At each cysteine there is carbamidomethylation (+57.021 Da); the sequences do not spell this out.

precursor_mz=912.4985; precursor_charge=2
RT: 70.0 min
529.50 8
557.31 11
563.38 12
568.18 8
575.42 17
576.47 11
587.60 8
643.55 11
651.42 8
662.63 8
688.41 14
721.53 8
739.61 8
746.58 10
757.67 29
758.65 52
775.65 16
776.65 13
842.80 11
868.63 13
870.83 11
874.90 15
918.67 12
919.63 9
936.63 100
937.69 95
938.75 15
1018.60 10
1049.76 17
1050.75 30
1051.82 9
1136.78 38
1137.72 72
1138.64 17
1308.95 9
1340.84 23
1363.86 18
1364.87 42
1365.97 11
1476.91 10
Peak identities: 563.38 y5+, 936.63 y8+, 1049.76 y9+, 1136.78 y10+, 1363.86 y13+, 1476.91 y14+, 575.42 b6+, 688.41 b7+, 775.65 b8+
Top candidate: SFIIGGISLPYINSNTK (99%)
Mods: none
Monoisotopic mass: 1822.9829 Da
Bonds covered: 7 of 16
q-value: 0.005

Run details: Sample: Drosophila melanogaster. The sample: strain: S2; material: cells, immunoprecipitated gel band. The proteins underwent trypsin digestion. MS/MS on LTQ Orbitrap Elite, fragmentation by CID. Fragment m/z values are accurate only to about 0.5.